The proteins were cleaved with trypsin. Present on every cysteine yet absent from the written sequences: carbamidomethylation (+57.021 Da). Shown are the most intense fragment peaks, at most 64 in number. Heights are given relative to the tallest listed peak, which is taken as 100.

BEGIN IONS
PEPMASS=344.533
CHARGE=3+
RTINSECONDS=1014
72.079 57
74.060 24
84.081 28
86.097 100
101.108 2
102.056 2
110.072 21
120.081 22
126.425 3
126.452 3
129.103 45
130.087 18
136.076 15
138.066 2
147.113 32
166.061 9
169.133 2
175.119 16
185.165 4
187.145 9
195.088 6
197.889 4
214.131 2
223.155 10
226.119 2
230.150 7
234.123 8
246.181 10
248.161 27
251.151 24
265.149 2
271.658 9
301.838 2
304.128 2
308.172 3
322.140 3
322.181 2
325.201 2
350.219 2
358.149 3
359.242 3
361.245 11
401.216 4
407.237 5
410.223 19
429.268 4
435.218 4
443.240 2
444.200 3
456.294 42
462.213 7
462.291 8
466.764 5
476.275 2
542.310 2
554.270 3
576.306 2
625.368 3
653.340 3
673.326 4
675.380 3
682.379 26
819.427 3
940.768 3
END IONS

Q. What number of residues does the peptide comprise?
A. The peptide is 9 residues long.

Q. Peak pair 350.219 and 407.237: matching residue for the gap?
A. The two peaks differ by 57.018; this matches glycine (G), residue mass 57.021.

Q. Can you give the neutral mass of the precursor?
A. The calculation (m/z − 1.00728) × 3 returns 1030.577 Da.

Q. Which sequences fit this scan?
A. VLHGYTLTK (0.99)

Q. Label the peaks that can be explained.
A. 72.08 is imm(V), 74.06 is y1(2+), 84.08 is imm(K-NH3), 86.10 is imm(L/I), 101.11 is imm(K), 110.07 is imm(H), 129.10 is y1-H2O, 130.09 is y1-NH3, 136.08 is imm(Y), 147.11 is y1, 185.17 is a2, 195.09 is int(HG), 223.16 is int(LH-CO), 230.15 is y2-H2O, 248.16 is y2, 251.15 is int(LH), 304.13 is int(GYT-H2O), 308.17 is int(LHG), 322.14 is int(GYT), 350.22 is b3, 358.15 is int(HGY), 361.25 is y3, 401.22 is y7-H2O(2+), 407.24 is b4, 410.22 is y7(2+), 462.29 is y4, 466.76 is y8(2+), 653.34 is b6-H2O, 682.38 is y6

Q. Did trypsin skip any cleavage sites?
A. There are none.